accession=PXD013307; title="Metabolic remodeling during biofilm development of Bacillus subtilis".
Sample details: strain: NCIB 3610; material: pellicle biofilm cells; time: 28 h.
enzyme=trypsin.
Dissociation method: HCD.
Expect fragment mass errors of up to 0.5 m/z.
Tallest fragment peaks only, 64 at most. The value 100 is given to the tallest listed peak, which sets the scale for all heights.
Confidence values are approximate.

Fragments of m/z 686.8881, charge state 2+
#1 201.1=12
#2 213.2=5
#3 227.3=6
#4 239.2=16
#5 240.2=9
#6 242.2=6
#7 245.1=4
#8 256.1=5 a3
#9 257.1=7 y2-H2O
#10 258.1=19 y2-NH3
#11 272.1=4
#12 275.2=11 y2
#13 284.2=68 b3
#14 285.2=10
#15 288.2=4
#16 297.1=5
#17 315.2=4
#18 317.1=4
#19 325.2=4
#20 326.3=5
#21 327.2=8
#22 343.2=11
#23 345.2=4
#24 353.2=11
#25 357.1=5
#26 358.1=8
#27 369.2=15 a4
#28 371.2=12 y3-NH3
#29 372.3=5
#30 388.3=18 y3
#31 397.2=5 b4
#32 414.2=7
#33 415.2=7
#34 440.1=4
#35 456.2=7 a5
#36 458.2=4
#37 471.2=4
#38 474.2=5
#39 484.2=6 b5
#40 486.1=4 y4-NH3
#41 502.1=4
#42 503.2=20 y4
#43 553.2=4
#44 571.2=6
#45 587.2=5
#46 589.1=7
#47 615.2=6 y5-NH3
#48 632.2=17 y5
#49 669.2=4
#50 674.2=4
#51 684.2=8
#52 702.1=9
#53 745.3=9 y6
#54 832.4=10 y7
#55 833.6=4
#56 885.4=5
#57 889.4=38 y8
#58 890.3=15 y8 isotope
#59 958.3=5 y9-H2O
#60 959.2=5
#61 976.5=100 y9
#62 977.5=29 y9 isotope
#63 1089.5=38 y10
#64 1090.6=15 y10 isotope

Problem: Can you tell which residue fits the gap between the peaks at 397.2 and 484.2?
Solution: The observed gap, 87.0, agrees with the residue mass of serine (S), 87.0.

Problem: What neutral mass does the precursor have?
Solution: 1371.762 Da; that is (m/z − 1.00728) times 2.

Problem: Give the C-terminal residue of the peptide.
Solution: The residue is lysine (K).

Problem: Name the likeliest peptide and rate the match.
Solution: LGIISGSIEDLQK
Conf.: near certain
Not ruled out: -